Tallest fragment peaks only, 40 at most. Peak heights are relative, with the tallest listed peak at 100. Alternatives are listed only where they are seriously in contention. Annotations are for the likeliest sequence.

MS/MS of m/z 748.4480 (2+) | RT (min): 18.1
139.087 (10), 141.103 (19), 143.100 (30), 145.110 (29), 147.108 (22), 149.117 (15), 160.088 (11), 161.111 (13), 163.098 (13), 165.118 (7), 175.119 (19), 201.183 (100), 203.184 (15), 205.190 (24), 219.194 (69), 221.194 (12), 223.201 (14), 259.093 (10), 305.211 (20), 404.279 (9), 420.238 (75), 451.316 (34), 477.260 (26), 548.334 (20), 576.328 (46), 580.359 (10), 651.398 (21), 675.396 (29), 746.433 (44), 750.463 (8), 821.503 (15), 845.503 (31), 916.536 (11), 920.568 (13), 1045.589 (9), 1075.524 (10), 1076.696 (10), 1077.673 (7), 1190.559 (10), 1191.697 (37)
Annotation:
tag ion	305.211
b1	420.238
y1	451.316
b2	477.260
a3	548.334
b3	576.328
y2	580.359
y3	651.398
b4	675.396
b5	746.433
y4	750.463
y5	821.503
b6	845.503
b7	916.536
y6	920.568
b8	1045.589
Match: (itraq8)-DGVVAVAEK(itraq8)
Confidence in the match: very strong, 99%
Modified residues: an iTRAQ 8-plex tag on the N-terminus and an iTRAQ 8-plex tag on K9 | Elemental formula: C52[13C]14H114N16[15N]2O20 | Share of listed intensity explained: 44% | Backbone bonds with an ion: 8 of 8 | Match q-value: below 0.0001 | Source protein: Synuclein alpha (A0A3Q1FHS4) | Position in protein: 13-21 | Taxon: Acanthochromis polyacanthus

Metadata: The sample originates from Acanthochromis polyacanthus. Sample details: material: whole brain; time: juvenile, 5 weeks old; extract: protein, tryptic peptides, SCX fractionated; mixed channels: control and elevated CO2 (short-term, long-term, inter-generational) for sensitive and tolerant parental phenotypes. Digestion: trypsin. MS/MS acquired on Q Exactive HF.